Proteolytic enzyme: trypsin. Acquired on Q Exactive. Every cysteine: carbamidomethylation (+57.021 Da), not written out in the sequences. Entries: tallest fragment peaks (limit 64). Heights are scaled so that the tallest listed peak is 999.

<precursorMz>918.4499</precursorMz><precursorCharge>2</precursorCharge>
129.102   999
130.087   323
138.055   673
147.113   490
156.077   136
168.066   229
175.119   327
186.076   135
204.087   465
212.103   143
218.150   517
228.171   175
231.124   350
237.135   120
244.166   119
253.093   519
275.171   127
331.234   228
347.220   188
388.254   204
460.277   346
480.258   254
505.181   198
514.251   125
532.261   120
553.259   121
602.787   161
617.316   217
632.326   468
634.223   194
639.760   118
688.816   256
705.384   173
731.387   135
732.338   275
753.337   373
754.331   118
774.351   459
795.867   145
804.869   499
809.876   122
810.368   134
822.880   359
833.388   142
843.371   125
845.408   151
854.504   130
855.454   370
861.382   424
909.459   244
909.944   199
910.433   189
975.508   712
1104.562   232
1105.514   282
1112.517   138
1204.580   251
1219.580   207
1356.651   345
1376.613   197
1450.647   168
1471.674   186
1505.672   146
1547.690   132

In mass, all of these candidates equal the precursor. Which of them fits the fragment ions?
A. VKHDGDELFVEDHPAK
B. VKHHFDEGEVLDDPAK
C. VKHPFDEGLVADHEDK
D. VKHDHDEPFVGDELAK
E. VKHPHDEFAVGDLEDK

D. Count of matched b and y ions: 9 for A, 7 for B, 7 for C, 27 for D and 5 for E.

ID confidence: 0.99
Peak assignments:
y1-H2O: 129.102
y1-NH3: 130.087
y1: 147.113
y2: 218.150
b2: 228.171
internal-HD: 253.093
y3: 331.234
b3-H2O: 347.220
y4: 460.277
b4: 480.258
internal-HDHD: 505.181
b9 2+: 553.259
b10 2+: 602.787
b5: 617.316
y6: 632.326
b12 2+: 688.816
y7: 731.387
b6: 732.338
b13 2+: 753.337
y14-H2O 2+: 795.867
y14 2+: 804.869
b14 2+: 809.876
a7: 833.388
b7-H2O: 843.371
b15 2+: 845.408
b7: 861.382
prec-H2O 2+: 909.459
prec-NH3 2+: 909.944
y9: 975.508
y10: 1104.562
b9: 1105.514
b10: 1204.580
y11: 1219.580
y12: 1356.651
b12: 1376.613
y13: 1471.674
b13: 1505.672